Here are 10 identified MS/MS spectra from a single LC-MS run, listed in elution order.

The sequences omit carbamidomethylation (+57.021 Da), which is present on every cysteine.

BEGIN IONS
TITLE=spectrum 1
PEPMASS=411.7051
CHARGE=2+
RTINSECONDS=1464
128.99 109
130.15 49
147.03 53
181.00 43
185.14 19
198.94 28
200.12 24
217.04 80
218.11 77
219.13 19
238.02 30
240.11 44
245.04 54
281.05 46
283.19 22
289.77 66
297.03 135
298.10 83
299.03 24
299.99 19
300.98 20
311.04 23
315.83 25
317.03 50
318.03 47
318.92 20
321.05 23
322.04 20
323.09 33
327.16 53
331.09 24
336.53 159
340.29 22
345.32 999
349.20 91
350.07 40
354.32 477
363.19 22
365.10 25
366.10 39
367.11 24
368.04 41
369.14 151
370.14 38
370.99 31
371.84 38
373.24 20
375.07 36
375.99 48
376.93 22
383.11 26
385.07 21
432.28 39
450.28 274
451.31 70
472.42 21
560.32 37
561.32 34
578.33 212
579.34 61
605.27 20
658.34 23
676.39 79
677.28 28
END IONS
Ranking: {"DEKTMAK": "99%"}
Precursor mass error: +0.4 ppm; Share of listed intensity explained: 58%; Bonds covered: 6 of 6; Protein match: Endoplasmic reticulum chaperone BiP (bip1, P36604); Measured neutral mass: 821.396 Da; Order not shown by the fragments: none
Peaks accounted for: 147.03 y1 | 218.11 y2 | 349.20 y3 | 450.28 y4 | 578.33 y5 | 354.32 y6++ | 245.04 b2 | 373.24 b3 | 605.27 b5 | 676.39 b6 | 432.28 y4-H2O | 560.32 y5-H2O | 658.34 b6-H2O | 217.04 a2 | 345.32 a3 or y6-H2O++ | 451.31 y4 isotope | 579.34 y5 isotope | 677.28 b6 isotope

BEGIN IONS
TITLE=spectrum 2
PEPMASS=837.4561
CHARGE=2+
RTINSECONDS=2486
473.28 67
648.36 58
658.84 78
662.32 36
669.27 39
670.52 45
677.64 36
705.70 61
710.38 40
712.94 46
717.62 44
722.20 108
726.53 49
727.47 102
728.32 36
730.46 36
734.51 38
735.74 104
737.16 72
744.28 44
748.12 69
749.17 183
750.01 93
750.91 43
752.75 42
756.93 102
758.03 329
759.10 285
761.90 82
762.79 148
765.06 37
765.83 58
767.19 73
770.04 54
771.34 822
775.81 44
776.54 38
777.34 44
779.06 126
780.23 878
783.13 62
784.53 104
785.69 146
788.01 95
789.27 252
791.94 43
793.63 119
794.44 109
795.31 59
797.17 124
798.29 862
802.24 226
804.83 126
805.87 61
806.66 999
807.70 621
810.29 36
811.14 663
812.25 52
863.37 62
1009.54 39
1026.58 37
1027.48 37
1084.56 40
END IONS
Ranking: {"DSTRIGSAGTVRRQAV": "90%"}
Precursor mass error: +0.5 ppm; Share of listed intensity explained: 20%; Bonds covered: 3 of 15; Measured neutral mass: 1672.898 Da; Order not shown by the fragments: S2-R12, R13-A15
Peaks accounted for: 473.28 y4 | 780.23 y15++ | 779.06 b15++ | 1026.58 y10-H2O | 1084.56 y11-NH3 | 771.34 b8-NH3 or y15-H2O++

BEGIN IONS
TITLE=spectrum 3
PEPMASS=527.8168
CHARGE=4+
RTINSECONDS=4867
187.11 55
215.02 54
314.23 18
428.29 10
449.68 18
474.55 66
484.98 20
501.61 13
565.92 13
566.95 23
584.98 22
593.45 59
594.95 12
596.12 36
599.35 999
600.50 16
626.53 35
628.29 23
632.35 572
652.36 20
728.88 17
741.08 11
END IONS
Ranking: {"DVVPNKDGDLSIVKIKVRL": "90%"}
Precursor mass error: +0.8 ppm; Share of listed intensity explained: 84%; Bonds covered: 6 of 18; Protein match: Heat shock protein homolog pss1 (pss1, O59838); Measured neutral mass: 2107.238 Da; Order not shown by the fragments: D1-V2, N5-D9, L10-S11, I12-K14, I15-L19
Peaks accounted for: 628.29 y5 | 484.98 y8++ | 584.98 y10++ | 566.95 y15+++ | 599.35 y16+++ | 632.35 y17+++ | 215.02 b2 | 187.11 a2

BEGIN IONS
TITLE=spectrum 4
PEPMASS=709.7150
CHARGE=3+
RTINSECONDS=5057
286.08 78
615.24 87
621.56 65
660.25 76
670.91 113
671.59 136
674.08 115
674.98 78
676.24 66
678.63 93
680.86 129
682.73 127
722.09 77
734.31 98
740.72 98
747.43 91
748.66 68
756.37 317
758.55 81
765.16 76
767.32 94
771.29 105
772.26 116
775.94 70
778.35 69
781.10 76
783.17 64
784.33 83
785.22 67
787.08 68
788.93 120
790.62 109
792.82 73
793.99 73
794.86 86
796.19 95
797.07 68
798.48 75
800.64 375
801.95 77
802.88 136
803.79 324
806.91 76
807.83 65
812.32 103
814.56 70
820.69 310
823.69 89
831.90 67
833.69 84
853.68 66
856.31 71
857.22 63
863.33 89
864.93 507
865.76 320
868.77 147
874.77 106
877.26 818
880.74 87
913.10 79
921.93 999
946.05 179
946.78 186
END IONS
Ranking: {"DGILEVQMRKSKTLQYFA": "90%"}
Precursor mass error: +1.8 ppm; Share of listed intensity explained: 26%; Bonds covered: 4 of 17; Protein match: 26S proteasome regulatory subunit 6A (tbp1, O14126); Measured neutral mass: 2126.123 Da; Order not shown by the fragments: G2-I3, L4-M8, R9-Y16, F17-A18
Peaks accounted for: 621.56 y10++ | 921.93 y15++ | 671.59 y17+++ | 286.08 b3 | 946.05 b16++ | 800.64 y13++ or b14++ | 864.93 y14++ or b15++

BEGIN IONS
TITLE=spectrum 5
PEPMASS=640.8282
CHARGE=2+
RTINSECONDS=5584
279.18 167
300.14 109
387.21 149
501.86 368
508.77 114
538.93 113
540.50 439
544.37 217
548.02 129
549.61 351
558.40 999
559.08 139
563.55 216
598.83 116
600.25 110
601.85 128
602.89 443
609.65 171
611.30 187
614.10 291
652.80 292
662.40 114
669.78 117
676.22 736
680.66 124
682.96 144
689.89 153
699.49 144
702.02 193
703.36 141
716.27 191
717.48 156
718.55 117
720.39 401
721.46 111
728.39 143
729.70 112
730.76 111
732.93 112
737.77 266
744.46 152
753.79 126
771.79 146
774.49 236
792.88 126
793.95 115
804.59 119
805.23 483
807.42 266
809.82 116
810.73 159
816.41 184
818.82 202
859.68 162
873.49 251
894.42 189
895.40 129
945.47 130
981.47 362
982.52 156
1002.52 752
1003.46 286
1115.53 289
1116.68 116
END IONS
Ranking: {"DALSSSGRVELF": "99%"}
Precursor mass error: +0.8 ppm; Share of listed intensity explained: 41%; Bonds covered: 9 of 11; Protein match: Acid phosphatase (pho1, P08091); Measured neutral mass: 1279.642 Da; Order not shown by the fragments: D1-A2, G7-R8
Peaks accounted for: 279.18 y2 | 720.39 y6 | 807.42 y7 | 894.42 y8 | 981.47 y9 | 548.02 y10++ | 300.14 b3 | 387.21 b4 | 774.49 b8 | 873.49 b9 | 1002.52 b10 | 501.86 b10++ | 1115.53 b11 | 558.40 b11++ | 703.36 y6-NH3 | 600.25 b7-H2O | 721.46 y6 isotope | 895.40 y8 isotope | 982.52 y9 isotope | 1003.46 b10 isotope | 1116.68 b11 isotope

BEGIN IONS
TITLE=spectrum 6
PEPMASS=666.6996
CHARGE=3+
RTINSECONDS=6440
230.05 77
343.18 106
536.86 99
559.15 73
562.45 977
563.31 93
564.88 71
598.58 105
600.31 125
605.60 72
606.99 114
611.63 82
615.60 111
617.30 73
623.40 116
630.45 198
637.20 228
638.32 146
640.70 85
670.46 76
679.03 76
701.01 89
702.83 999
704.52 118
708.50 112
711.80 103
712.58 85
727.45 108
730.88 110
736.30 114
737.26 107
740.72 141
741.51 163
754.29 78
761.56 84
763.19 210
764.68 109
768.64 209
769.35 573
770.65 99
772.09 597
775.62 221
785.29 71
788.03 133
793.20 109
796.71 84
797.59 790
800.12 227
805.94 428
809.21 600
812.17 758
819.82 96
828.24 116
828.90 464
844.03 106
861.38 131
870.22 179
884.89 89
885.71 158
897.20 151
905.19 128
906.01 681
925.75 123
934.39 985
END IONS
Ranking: {"DNLLAAVKAATNKGIEEAGI": "99%"}
Precursor mass error: -1.2 ppm; Share of listed intensity explained: 23%; Bonds covered: 8 of 19; Protein match: Methionine aminopeptidase 2 (fma2, O60085); Measured neutral mass: 1997.077 Da; Order not shown by the fragments: D1-N2, V7-E16, A18-G19
Peaks accounted for: 701.01 y14++ | 736.30 y15++ | 772.09 y16++ | 828.90 y17++ | 884.89 y18++ | 230.05 b2 | 343.18 b3 | 805.94 b16++ | 870.22 b17++ | 934.39 b19++ | 670.46 y7-H2O

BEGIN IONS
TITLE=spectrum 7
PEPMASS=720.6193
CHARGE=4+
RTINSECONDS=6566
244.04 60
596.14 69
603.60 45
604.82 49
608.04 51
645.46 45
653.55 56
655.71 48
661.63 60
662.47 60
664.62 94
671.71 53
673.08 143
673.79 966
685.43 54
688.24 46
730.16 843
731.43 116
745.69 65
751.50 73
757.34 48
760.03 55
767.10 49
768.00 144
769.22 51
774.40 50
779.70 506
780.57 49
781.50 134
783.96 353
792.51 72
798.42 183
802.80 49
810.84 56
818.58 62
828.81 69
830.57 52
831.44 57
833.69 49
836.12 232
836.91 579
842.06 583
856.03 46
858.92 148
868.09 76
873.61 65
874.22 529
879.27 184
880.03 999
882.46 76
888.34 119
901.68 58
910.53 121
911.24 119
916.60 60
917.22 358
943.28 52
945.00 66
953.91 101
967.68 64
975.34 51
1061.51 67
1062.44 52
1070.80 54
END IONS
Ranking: {"DQIMDHSFSFNVIPPRYRLSGLSSL": "99%"}
Precursor mass error: +1.6 ppm; Share of listed intensity explained: 48%; Bonds covered: 12 of 24; Protein match: Probable 5-methyltetrahydropteroyltriglutamate--homocysteine methyltransferase (met26, Q9UT19); Measured neutral mass: 2878.448 Da; Order not shown by the fragments: D1-Q2, D5-H6, S7-F8, P14-L22
Peaks accounted for: 673.79 y12++ | 730.16 y13++ | 779.70 y14++ | 836.91 y15++ | 953.91 y17++ | 1070.80 y19++ | 798.42 y21+++ | 842.06 y22+++ | 244.04 b2 | 1061.51 b9 | 768.00 b13++ | 858.92 b22+++ | 917.22 b24+++ | 664.62 y12-H2O++ | 1062.44 b9 isotope

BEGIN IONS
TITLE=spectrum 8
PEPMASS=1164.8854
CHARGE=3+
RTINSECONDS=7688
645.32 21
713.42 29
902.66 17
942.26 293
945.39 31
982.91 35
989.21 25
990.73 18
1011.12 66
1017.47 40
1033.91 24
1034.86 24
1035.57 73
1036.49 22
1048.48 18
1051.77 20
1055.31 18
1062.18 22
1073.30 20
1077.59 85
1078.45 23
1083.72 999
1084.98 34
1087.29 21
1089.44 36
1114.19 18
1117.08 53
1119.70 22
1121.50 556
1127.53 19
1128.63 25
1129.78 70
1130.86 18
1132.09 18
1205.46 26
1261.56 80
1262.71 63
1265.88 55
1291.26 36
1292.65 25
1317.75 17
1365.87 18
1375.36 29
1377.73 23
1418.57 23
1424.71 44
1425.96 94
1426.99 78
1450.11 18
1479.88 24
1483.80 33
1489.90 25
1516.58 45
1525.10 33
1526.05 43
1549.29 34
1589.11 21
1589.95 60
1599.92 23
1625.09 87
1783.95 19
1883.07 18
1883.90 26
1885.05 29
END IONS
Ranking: {"DPANPDSTEQVLMEAGQVWYPNSAFKTAQAIN": "90%"}
Precursor mass error: +1.2 ppm; Share of listed intensity explained: 12%; Bonds covered: 3 of 31; Protein match: Acetyl-CoA carboxylase (cut6, P78820); Measured neutral mass: 3491.634 Da; Order not shown by the fragments: D1-V18, P21-N32
Peaks accounted for: 1261.56 y12 | 1424.71 y13 | 942.26 b18++ | 1262.71 y12 isotope

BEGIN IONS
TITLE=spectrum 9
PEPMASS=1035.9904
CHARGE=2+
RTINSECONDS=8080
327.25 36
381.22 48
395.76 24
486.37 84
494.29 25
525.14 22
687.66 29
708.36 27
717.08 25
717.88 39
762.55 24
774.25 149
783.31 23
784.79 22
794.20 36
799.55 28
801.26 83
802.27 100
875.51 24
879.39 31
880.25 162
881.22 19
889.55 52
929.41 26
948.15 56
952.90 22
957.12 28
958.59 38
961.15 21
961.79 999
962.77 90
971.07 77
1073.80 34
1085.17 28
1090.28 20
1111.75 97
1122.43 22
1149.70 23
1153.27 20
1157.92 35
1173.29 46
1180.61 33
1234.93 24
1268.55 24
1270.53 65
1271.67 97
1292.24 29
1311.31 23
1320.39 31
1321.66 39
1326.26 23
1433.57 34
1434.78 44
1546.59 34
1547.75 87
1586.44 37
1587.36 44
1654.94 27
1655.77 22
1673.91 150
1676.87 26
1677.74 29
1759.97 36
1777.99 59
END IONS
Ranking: {"DPSVSPAFCPDFLIETYL": "90%"}
Precursor mass error: +0.3 ppm; Share of listed intensity explained: 46%; Bonds covered: 7 of 17; Protein match: Serine O-succinyltransferase (cys2, Q10341); Measured neutral mass: 2069.966 Da; Order not shown by the fragments: D1-S5, P6-F8, P10-D11, E15-L18
Peaks accounted for: 525.14 y4 | 1270.53 y10 | 486.37 b5 | 801.26 b8 | 961.79 b9 | 1173.29 b11 | 1320.39 b12 | 1433.57 b13 | 1546.59 b14 | 880.25 y7-H2O | 381.22 b4-H2O | 783.31 b8-H2O | 881.22 y7-H2O isotope | 962.77 b9 isotope

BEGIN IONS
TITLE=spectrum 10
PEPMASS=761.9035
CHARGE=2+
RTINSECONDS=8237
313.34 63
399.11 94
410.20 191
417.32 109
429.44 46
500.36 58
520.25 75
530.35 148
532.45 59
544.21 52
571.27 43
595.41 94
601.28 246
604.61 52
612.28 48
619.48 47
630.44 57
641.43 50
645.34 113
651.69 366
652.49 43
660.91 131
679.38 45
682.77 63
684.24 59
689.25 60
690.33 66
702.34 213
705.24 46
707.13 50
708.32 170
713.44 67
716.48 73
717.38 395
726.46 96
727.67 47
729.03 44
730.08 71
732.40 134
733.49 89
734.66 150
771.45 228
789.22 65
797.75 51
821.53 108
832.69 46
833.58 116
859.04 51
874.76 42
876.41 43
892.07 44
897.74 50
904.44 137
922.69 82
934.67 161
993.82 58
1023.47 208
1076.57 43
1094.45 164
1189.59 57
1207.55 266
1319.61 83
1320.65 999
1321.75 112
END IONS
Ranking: {"(+42.01)-SASELATSYAALILA": "99%"}
Precursor mass error: -0.1 ppm; Share of listed intensity explained: 48%; Bonds covered: 10 of 14; Protein match: Large ribosomal subunit protein P1C (rpp103, Q9UU78); Measured neutral mass: 1521.792 Da; Order not shown by the fragments: S1-E4, L14-A15
Peaks accounted for: 429.44 y4 | 500.36 y5 | 571.27 y6 | 821.53 y8 | 922.69 y9 | 417.32 b4 | 530.35 b5 | 601.28 b6 | 702.34 b7 | 789.22 b8 | 1023.47 b10 | 1094.45 b11 | 1207.55 b12 | 1320.65 b13 | 716.48 y7-H2O | 904.44 y9-H2O | 399.11 b4-H2O | 684.24 b7-H2O | 771.45 b8-H2O | 1076.57 b11-H2O | 1189.59 b12-H2O | 1321.75 b13 isotope

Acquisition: The sample is from Schizosaccharomyces pombe OY26. For digestion, Asp-N was used. Spectra from LTQ Orbitrap Elite, fragmentation method CID. Expect fragment mass errors of up to 0.5 m/z.